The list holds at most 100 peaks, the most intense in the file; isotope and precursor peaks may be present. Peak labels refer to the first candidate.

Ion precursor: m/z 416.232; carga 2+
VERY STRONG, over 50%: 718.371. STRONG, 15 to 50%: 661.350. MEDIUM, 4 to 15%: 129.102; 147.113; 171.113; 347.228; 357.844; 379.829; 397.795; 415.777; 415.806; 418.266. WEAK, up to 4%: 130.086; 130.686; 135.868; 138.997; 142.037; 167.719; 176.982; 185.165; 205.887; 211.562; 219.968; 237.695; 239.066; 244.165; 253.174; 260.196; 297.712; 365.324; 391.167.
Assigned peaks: 129.102 (y1-H2O), 130.086 (y1-NH3), 147.113 (y1), 171.113 (b2), 260.196 (y2), 347.228 (y3), 418.266 (y4), 661.350 (y6), 718.371 (y7)
Likeliest peptide: LGNEASIK, confident
Intensity explained: 64%; Backbone bonds with an ion: 6 of 7; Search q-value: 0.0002

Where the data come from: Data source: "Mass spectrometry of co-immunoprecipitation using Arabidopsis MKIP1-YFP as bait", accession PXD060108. The sample was prepared from Arabidopsis thaliana. The sample: strain: Col-0; extract: anti-YFP co-immunoprecipitate. The digest was prepared with trypsin. These spectra were measured on Q Exactive. The peak lists were processed by MaxQuant, which moves fragments of known charge to their 1+ m/z.